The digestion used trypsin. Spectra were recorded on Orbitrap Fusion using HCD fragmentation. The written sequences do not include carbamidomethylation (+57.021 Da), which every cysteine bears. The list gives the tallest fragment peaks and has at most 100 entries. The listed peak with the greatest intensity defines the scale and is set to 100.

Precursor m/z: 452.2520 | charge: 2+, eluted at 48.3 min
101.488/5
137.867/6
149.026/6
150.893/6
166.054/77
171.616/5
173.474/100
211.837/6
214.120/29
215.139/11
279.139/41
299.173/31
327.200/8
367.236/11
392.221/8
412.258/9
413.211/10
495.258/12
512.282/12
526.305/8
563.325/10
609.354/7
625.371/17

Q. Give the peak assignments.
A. y1+ at 166.054, y2+ at 279.139, y3+ at 392.221, b2+ at 214.120, b3+ at 327.200, b5+ at 512.282, b6+ at 625.371, y2-CH4SO+ at 215.139, b5-NH3+ at 495.258, IGQ internal at 299.173, IGQI internal at 412.258

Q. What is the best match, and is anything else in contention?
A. VNIGQILM[Oxidation]
P(correct): 99%
Other contenders: none close

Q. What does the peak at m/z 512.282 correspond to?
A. The peak at m/z 512.282 is the ion b5+, which here means the first 5 residues (VNIGQ), charge 1+.

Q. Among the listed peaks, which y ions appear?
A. y1, y2 and y3.